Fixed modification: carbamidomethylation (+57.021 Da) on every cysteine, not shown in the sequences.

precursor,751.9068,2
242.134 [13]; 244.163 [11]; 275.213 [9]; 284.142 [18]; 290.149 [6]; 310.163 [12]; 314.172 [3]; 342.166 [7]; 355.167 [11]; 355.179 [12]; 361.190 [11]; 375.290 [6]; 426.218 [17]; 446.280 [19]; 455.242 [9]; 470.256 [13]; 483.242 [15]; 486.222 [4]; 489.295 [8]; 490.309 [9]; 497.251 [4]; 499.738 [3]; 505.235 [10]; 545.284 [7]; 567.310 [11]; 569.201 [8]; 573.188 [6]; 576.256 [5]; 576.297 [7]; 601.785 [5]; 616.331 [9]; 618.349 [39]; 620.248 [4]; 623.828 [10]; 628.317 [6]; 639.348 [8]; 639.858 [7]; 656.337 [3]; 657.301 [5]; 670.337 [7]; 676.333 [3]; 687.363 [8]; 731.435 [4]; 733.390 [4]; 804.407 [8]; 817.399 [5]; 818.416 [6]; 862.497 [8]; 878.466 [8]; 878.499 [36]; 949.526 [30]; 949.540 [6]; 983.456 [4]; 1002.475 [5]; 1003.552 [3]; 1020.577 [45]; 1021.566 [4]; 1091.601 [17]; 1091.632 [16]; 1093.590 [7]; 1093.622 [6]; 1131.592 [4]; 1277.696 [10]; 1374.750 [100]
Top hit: GAPWAAAFLEDVKK (prob. 99%)
Mods: none; Molecular formula: C71H107N17O19; Calculated monoisotopic mass: 1501.7929 Da; Bond coverage: 9 of 13; Protein match: Uncharacterized protein (CHLRE_13g581600v5, A8HTX7); Protein positions: 292-305; Order not fixed by the main ion series: G1-A2, E10-V12
Annotation: [(275.213, "y2"), (618.349, "y5"), (731.435, "y6"), (878.499, "y7"), (949.540, "y8"), (1020.577, "y9"), (1091.601, "y10"), (1277.696, "y11"), (639.348, "y11²⁺"), (1374.750, "y12"), (483.242, "b5"), (1003.552, "y9-NH3"), (670.337, "b13-NH3²⁺"), (455.242, "a5"), (284.142, "internal-PW"), (290.149, "internal-AAF"), (355.179, "internal-APW"), (361.190, "internal-AAAF"), (426.218, "internal-APWA"), (497.251, "internal-PWAAA"), (505.235, "internal-FLED")]

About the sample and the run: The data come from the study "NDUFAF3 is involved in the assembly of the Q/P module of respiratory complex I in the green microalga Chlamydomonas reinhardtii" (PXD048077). Sample from Chlamydomonas reinhardtii. The sample: material: purified mitochondria; extract: immunoprecipitation eluate. Digested with trypsin. Data were collected on Q Exactive.